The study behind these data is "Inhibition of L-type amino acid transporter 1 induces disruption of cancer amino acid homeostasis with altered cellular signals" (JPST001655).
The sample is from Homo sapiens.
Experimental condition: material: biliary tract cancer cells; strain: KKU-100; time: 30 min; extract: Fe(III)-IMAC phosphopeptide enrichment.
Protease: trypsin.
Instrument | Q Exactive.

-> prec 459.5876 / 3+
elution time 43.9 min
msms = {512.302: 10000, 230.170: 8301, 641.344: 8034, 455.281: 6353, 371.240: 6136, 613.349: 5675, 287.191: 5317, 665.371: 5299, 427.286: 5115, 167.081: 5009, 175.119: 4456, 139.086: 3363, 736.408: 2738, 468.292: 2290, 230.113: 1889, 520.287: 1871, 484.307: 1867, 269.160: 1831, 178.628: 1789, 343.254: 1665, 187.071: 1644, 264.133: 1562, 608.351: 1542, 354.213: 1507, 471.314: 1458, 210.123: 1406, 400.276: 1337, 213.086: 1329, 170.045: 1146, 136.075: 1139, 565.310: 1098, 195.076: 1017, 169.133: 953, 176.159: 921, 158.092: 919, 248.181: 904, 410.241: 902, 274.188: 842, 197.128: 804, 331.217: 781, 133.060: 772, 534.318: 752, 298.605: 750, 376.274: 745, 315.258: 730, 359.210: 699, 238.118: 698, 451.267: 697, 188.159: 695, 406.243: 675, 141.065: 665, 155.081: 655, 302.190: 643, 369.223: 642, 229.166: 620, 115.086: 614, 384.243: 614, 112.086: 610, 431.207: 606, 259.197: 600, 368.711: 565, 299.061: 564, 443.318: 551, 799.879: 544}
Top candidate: (tmt)-GPAGEAGAS(-h2o)PPVR
ID confidence: probable
Next best: nothing close
PTMs: a TMT 6/10/11-plex tag on the N-terminus and dehydration on S9; Calculated mass: 1375.7411 Da; Matched intensity: 77%; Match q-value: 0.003; Measured neutral mass: 1375.741 Da; Order not shown by the fragments: none
Fragment matches: {"y1": 175.119, "y2": 274.188, "y3": 371.240, "y4": 468.292, "y5^2+": 269.160, "y6": 608.351, "y7": 665.371, "y8": 736.408, "y8^2+": 368.711, "b1": 287.191, "b2": 384.243, "b3": 455.281, "b4": 512.302, "b5": 641.344, "y1-17": 158.092, "y3-17": 354.213, "y4-17": 451.267, "y5-17": 520.287, "a1": 259.197, "a3": 427.286, "a4": 484.307, "a5": 613.349, "int S(-h2o)P-28": 139.086, "int AS(-h2o)": 141.065, "int S(-h2o)P": 167.081, "int PV-28": 169.133, "int GE": 187.071, "int PV": 197.128, "int AS(-h2o)P": 238.118, "int S(-h2o)PP": 264.133, "imm. R-17": 112.086, "tag ion": 230.170}